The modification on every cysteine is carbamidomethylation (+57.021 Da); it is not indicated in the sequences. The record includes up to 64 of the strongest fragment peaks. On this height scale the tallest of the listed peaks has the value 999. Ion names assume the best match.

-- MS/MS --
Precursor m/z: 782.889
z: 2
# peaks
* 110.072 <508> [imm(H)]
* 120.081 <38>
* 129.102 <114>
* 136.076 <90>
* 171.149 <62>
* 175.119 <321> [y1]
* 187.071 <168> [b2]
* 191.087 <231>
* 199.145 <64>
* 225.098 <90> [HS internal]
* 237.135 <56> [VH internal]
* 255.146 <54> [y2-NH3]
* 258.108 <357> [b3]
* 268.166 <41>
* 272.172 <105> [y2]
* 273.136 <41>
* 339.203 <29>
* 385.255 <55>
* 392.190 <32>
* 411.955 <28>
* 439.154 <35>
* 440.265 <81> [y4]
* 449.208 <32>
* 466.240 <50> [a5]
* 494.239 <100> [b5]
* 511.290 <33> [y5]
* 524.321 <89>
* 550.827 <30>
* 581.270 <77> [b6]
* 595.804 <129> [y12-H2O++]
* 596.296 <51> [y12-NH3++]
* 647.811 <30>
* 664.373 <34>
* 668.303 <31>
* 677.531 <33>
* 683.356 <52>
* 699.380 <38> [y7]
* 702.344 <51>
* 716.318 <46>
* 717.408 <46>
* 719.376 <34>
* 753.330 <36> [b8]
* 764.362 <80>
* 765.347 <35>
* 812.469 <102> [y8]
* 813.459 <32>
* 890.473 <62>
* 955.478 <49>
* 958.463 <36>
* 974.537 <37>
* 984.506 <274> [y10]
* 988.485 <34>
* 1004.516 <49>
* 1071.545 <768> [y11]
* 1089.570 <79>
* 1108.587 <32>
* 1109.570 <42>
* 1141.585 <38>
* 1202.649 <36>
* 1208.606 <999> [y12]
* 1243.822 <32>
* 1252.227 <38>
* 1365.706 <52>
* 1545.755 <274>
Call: DAAVHSGDLTSAPAPR (very high)
Intensity explained: 65% | Precursor neutral mass: 1563.763 Da

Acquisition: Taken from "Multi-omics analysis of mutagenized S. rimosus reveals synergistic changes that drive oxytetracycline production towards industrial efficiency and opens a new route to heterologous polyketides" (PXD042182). Sample: Streptomyces rimosus subsp. rimosus. Sample details: material: cells. The sample was digested using trypsin. Recorded on Q Exactive HF. Peaks come from MaxQuant's processed lists, in which most multiply charged fragments are given as 1+.